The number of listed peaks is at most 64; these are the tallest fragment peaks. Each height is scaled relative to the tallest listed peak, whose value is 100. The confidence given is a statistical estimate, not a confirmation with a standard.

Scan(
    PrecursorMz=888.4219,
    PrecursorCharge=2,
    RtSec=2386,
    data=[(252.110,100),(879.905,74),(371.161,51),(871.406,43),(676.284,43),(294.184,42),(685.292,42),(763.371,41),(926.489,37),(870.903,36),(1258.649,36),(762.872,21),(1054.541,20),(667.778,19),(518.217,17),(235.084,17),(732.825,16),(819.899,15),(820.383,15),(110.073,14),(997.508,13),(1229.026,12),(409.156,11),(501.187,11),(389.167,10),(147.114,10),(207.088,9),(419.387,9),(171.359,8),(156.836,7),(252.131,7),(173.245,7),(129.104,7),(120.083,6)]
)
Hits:
1. HNHQ[Deamidated]GFGAGNFNSLFK, probability 99%
Chemical formula: C80H110N24O23 | Theoretical neutral mass: 1774.8176 Da | Share of listed intensity explained: 73% | Bonds covered: 10 of 15 | Species: Homo sapiens | Observed mass: 1774.829 Da | Residues whose order the peaks leave open: G5-F6, G9-S13
Identified fragments: {"y1": 147.114, "y2": 294.184, "y8": 926.489, "y9": 997.508, "y10": 1054.541, "y12": 1258.649, "y14²⁺": 762.872, "y15²⁺": 819.899, "b2": 252.110, "b3": 389.167, "b4": 518.217, "b13²⁺": 685.292, "y1-H2O": 129.104, "b2-NH3": 235.084, "b3-H2O": 371.161, "b4-NH3": 501.187, "b13-H2O²⁺": 676.284, "b14-H2O²⁺": 732.825, "precursor-NH3²⁺": 879.905, "imm H": 110.073, "imm F": 120.083}

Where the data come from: Taxon: Homo sapiens. Proteins were proteolysed with trypsin. Spectra were acquired by HCD fragmentation.